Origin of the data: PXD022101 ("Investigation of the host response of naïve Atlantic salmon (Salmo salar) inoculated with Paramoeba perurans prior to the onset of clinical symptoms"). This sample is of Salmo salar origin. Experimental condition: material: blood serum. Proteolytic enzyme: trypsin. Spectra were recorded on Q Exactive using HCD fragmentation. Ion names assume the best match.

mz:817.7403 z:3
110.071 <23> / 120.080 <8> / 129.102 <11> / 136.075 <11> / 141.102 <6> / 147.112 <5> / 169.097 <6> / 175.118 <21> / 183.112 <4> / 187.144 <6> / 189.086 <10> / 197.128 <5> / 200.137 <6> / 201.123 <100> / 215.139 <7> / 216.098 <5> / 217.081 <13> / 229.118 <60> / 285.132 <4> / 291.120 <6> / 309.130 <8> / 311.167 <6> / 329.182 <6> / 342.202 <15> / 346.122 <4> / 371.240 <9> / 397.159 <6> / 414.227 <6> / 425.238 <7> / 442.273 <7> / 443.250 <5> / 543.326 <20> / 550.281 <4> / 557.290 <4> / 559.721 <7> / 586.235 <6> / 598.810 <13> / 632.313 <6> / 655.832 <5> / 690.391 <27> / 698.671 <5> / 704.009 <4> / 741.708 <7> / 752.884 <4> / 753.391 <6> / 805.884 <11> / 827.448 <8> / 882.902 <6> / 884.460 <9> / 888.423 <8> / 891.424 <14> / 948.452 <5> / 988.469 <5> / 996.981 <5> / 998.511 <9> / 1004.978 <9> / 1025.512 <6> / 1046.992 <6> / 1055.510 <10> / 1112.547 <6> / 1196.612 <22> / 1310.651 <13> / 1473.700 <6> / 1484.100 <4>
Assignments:
m/z 175.118: y_1 +R
m/z 371.240: y_3 +PV
m/z 442.273: y_4 +A
m/z 543.326: y_5 +T
m/z 690.391: y_6 +F
m/z 827.448: y_7 +H
m/z 414.227: y_7^2
m/z 884.460: y_8 +G
m/z 998.511: y_9 +N
m/z 550.281: y_10^2 +T
m/z 1196.612: y_11 +P
m/z 598.810: y_11^2
m/z 1310.651: y_12 +N
m/z 655.832: y_12^2
m/z 1473.700: y_13 +Y
m/z 805.884: y_14^2 +H
m/z 891.424: y_16^2 +GN
m/z 1004.978: y_18^2 +NI
m/z 1055.510: y_19^2 +T
m/z 704.009: y_19^3
m/z 741.708: y_20^3 +L
m/z 229.118: b_2 +DI
m/z 342.202: b_3 +L
m/z 443.250: b_4 +T
m/z 557.290: b_5 +N
m/z 882.902: y_16-17^2
m/z 1046.992: y_19-17^2
m/z 425.238: b_4-18
m/z 201.123: a_2
m/z 141.102: internal AP-28
m/z 169.097: internal AP
m/z 187.144: internal LT-28
m/z 197.128: internal PV
m/z 215.139: internal LT
m/z 216.098: internal TN
m/z 285.132: internal HF
m/z 309.130: internal GNH
m/z 311.167: internal LTN-18
m/z 329.182: internal LTN
m/z 110.071: H immonium
m/z 120.080: F immonium
m/z 136.075: Y immonium
Match: DILTNIGNHYNPTNGHFTAPVR [firm, 99%]
PTMs: none
Molecular formula: C108H163N33O33
Mass error: -4.1 ppm
Intensity explained: 80%
Cleavages seen: 18 of 21
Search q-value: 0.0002
Neutral mass: 2450.199 Da
Order not shown by the fragments: D1-I2, G7-N8, P20-V21